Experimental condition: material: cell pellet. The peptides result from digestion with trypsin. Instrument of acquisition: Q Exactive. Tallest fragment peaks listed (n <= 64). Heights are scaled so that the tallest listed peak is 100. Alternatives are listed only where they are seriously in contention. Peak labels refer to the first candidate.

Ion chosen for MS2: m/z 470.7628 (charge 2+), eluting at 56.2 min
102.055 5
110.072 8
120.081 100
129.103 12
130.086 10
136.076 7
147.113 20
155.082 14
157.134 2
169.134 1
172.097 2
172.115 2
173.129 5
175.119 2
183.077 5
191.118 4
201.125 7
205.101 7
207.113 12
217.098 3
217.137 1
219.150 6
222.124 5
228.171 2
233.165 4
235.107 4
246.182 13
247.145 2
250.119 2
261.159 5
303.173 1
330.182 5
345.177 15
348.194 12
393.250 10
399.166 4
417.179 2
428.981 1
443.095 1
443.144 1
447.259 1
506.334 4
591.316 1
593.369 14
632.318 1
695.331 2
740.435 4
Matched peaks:
- 147.113: y1 +K
- 246.182: y2 +V
- 393.250: y3 +F
- 506.334: y4 +L
- 593.369: y5 +S
- 740.435: y6 +F
- 129.103: y1-H2O
- 130.086: y1-NH3
- 228.171: y2-H2O
- 183.077: b2-H2O
- 417.179: b4-H2O
- 102.055: a1
- 173.129: SL-CO internal
- 201.125: SL internal
- 207.113: FS-CO internal
- 217.098: FS-H2O internal
- 219.150: FV-CO internal
- 233.165: LF-CO internal
- 235.107: FS internal
- 247.145: FV internal
- 261.159: LF internal
- 330.182: FSL-H2O internal
- 348.194: FSL internal
- 447.259: SLFV internal
- 120.081: imm F
Best candidate: EAFSLFVK [99%]
Mods: none; Chemical formula: C46H69N9O12; Monoisotopic mass: 939.5066 Da; Precursor error: +4.8 ppm; Intensity explained: 76%; Cleavages seen: 6 of 7; Measured neutral mass: 939.511 Da; Order not fixed by the main ion series: E1-A2